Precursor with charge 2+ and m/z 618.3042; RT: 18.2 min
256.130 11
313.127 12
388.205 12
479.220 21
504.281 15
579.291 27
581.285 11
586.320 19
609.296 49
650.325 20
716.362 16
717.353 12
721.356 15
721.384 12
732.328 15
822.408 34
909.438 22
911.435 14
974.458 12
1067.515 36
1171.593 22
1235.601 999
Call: PASASTAAGLM[+15.9949]SR
ID confidence: highly likely, 90%
Modified residues: oxidation on M11 | Calculated mass: 1234.5976 Da | Mass error: -3.0 ppm | Backbone bonds with an ion: 8 of 12 | Observed mass: 1234.594 Da | Residues the ladder does not order: P1-A2, G9-M11, S12-R13
Annotated peaks:
- prec, 1235.601
- prec-H2O++, 609.296
- y11, 1067.515
- y8, 822.408
- y5, 579.291
- y9, 909.438
- y6, 650.325
- y7, 721.356
- b11, 974.458
- b3, 256.130

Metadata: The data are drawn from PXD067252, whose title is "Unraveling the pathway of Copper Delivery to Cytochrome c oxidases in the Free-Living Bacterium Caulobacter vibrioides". The analysed material came from Caulobacter vibrioides NA1000. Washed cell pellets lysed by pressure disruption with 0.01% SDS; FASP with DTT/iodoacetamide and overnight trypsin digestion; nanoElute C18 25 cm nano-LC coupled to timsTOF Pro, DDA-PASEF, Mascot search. The sample: strain: NA1000; material: whole cells. Proteolysis: trypsin. Spectra from timsTOF Pro.